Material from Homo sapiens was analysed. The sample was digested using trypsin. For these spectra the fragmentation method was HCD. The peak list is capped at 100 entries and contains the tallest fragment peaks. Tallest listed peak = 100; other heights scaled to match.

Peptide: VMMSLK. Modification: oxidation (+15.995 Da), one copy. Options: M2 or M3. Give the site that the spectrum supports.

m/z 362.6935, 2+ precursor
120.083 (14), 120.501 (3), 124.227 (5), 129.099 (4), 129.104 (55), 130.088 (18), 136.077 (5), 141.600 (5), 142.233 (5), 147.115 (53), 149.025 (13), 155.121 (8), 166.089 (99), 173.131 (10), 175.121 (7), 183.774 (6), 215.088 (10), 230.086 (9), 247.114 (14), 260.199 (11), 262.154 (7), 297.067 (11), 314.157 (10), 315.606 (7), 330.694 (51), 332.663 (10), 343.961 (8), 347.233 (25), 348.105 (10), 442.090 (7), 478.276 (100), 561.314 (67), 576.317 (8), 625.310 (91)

b2 at 247.114 and y4 at 478.276: consistent with M2, not with M3. The site is M2: VM[Oxidation]MSLK.

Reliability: very strong
Interpreted peaks:
y1 147.115
y2 260.199
y3 347.233
y4 478.276
y5 625.310
b2 247.114
y1-H2O 129.104
y1-NH3 130.088
y5-CH4SO 561.314
b3-CH4SO 314.157
precursor-CH4SO(2+) 330.694